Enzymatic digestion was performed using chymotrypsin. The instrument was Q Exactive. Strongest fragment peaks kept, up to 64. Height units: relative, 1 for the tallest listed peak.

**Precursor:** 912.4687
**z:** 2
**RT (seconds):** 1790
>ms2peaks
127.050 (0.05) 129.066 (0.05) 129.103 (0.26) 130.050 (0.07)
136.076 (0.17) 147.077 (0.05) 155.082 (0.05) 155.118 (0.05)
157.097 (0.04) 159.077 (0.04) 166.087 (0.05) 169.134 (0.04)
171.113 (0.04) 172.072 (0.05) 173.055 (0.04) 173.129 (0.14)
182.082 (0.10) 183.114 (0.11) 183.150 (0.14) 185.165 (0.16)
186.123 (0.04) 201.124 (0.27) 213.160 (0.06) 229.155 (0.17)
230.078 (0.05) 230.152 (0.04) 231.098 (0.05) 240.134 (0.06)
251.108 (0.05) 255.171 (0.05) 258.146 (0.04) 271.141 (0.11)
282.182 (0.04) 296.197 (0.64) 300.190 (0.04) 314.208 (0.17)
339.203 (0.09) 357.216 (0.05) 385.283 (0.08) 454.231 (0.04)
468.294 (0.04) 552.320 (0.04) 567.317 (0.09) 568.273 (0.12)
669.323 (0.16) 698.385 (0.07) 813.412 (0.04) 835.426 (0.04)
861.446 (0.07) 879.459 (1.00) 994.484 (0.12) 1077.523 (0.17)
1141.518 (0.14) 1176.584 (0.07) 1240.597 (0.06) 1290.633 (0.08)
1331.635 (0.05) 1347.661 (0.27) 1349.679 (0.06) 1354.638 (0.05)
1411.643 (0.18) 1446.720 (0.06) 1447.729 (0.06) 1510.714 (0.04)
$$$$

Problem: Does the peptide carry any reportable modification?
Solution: Yes, the peptide has oxidation on M8.

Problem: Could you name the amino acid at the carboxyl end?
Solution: Y (tyrosine).

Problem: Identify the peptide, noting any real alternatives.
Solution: LSLVGNVM(ox)DPITRETY (near certain)

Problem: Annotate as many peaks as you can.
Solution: 879.459 = y(7), 296.197 = b(3)-18, 201.124 = b(2), 1347.661 = y(12)-64, 129.103 = internal VG-28, 1411.643 = y(12), 136.076 = imm(Y), 1077.523 = y(9)-64, 314.208 = b(3), 185.165 = internal LV-28, 669.323 = y(5), 173.129 = a(2), 1141.518 = y(9), 568.273 = y(4), 994.484 = y(8), 271.141 = internal VGN, 183.114 = b(2)-18, 182.082 = y(1), 567.317 = b(6)-17, 1290.633 = y(11)-64, 861.446 = y(7)-18, 698.385 = internal PITRET, 1447.729 = y(13)-64 isotope, 1446.720 = y(13)-64, 1240.597 = y(10), 213.160 = internal LV, 231.098 = internal ET, 357.216 = internal SLVG, 172.072 = internal GN, 1354.638 = y(11), 300.190 = internal SLV, 282.182 = internal SLV-18, 1510.714 = y(13), 157.097 = internal VG, 468.294 = internal PITR, 813.412 = b(8)-17

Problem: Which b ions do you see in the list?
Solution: b2 and b3.

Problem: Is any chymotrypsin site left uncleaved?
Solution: 2; cleavage was missed after L1 and L3.